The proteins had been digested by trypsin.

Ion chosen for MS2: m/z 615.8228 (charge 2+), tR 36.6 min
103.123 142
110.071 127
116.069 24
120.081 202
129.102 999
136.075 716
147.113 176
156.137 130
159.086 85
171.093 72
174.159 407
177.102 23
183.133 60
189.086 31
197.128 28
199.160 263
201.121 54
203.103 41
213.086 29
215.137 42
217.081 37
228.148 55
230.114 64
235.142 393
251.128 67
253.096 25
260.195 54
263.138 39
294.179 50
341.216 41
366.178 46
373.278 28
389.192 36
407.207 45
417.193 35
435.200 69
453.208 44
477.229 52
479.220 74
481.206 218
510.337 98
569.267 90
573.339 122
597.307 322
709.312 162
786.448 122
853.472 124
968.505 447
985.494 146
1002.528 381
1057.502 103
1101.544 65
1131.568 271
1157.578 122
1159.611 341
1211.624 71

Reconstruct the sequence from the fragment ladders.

Precursor record: m/z 615.8228 | charge 2+ | neutral mass 1229.631 Da.

y series read C-terminus first; origin at water plus a proton (19.018):
y1 147.113: +128.095 = K
y2 260.195: +113.082 = L/I
y3 373.278: +113.083 = L/I
y4 510.337: +137.059 = H
y? 853.472: +343.135 = a gap that this step does not resolve
y? 968.505: +115.033 = D
y? 1131.568: +163.063 = Y
Between the last y ion and the whole peptide (MH+): 99.07 = V

The steps fix VYD[343.135 Da]HLLK, where a mass stands for residues that they leave open. L is written for L/I.

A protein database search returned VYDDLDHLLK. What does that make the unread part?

- DLD: calculated 343.138, observed 343.135
Its calculated mass is 1229.629 Da, and the precursor gives 1229.631.

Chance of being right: 99%
Ion assignments: [(110.071, "Imm-H"), (129.102, "y1-H2O"), (136.075, "Imm-Y"), (147.113, "y1"), (235.142, "a2"), (260.195, "y2"), (263.138, "b2"), (366.178, "internal-LDH"), (373.278, "y3"), (477.229, "b8-H2O²⁺"), (510.337, "y4"), (853.472, "y7"), (968.505, "y8"), (1131.568, "y9")]